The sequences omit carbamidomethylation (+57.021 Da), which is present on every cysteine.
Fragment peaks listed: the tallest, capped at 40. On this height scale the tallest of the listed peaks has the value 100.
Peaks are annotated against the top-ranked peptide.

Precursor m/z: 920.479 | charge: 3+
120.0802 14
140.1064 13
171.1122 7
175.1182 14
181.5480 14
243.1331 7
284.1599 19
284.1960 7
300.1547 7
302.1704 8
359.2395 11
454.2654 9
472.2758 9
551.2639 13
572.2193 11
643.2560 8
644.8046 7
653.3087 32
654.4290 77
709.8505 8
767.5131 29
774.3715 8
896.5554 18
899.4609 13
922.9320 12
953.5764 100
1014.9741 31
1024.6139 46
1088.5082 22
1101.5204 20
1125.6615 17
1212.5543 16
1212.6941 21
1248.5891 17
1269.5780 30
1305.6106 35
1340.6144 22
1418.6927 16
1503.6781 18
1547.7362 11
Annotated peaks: 175.1182 -> y1+, 359.2395 -> y3+, 654.4290 -> y6+, 767.5131 -> y7+, 896.5554 -> y8+, 953.5764 -> y9+, 1024.6139 -> y10+, 1125.6615 -> y11+, 1212.6941 -> y12+, 899.4609 -> b7+, 1101.5204 -> b9+, 551.2639 -> b9++, 1248.5891 -> b10+, 1305.6106 -> b11+, 653.3087 -> b11++, 1418.6927 -> b12+, 709.8505 -> b12++, 1547.7362 -> b13+, 774.3715 -> b13++, 171.1122 -> internal-GL, 243.1331 -> internal-EL, 284.1960 -> internal-VAI, 300.1547 -> internal-GLE, 120.0802 -> imm(F)
Leading candidate: K[Propionyl]TFSHELSDFGLESTAGEIPVVAIR - 70%; alternatively [Propionyl]-KTFSHELSDFGLESTAGEIPVVAIR - 20%
Neutral mass: 2758.415 Da

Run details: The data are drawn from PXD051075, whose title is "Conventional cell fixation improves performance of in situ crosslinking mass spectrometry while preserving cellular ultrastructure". The study covers Escherichia coli and Homo sapiens. Conditions of this sample: strain: A549; material: cells; treatment: 4% formaldehyde fixation; dose: 1 mM labeling reagent; time: 30 min labeling; medium: Ham's F-12K with 10% FBS. Proteolytic enzyme: trypsin. How were the spectra acquired? On Orbitrap Eclipse, using HCD.